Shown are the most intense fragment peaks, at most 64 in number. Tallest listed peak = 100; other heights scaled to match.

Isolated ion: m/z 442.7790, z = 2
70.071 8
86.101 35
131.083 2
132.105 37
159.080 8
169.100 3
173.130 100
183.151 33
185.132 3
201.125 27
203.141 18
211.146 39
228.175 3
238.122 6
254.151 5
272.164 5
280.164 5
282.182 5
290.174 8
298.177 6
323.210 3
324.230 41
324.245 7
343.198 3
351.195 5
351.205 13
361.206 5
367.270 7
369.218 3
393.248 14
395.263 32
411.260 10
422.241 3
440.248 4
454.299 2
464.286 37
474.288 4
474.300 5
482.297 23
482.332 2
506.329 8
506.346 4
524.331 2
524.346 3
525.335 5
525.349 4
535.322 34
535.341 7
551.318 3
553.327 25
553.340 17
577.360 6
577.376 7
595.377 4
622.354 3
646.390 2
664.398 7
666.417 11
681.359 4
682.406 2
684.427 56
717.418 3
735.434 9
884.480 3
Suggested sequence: SIPILASAL
Certainty: confident
Mods: none
Monoisotopic mass: 883.5379 Da
Precursor mass error: +6.3 ppm
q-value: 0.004
Protein match: Protein PRRC2C (PRRC2C, Q9Y520)
Order taken from the database: S1-I2, A8-L9
Peaks accounted for:
| m/z | ion |
|---|---|
| 203.141 | y2 |
| 290.174 | y3 |
| 361.206 | y4 |
| 474.288 | y5 |
| 684.427 | y7 |
| 201.125 | b2 |
| 298.177 | b3 |
| 411.260 | b4 |
| 524.346 | b5 |
| 595.377 | b6 |
| 682.406 | b7 |
| 272.164 | y3-H2O |
| 343.198 | y4-H2O |
| 666.417 | y7-H2O |
| 280.164 | b3-H2O |
| 393.248 | b4-H2O |
| 506.329 | b5-H2O |
| 577.376 | b6-H2O |
| 664.398 | b7-H2O |
| 735.434 | b8-H2O |
| 173.130 | a2 |
| 324.230 | int IPI |
| 395.263 | int PILA |
| 482.297 | int PILAS |

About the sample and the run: The sample comes from Homo sapiens. Sample conditions: strain: LCL 721.220; material: B-lymphoblast cell line; genotype: HLA-B*44:05 with tapasin; extract: MHC class I immunoaffinity purified peptides, acid eluted; fraction: 2. Digestion protocol: none (no protease). Which instrument? TripleTOF 5600.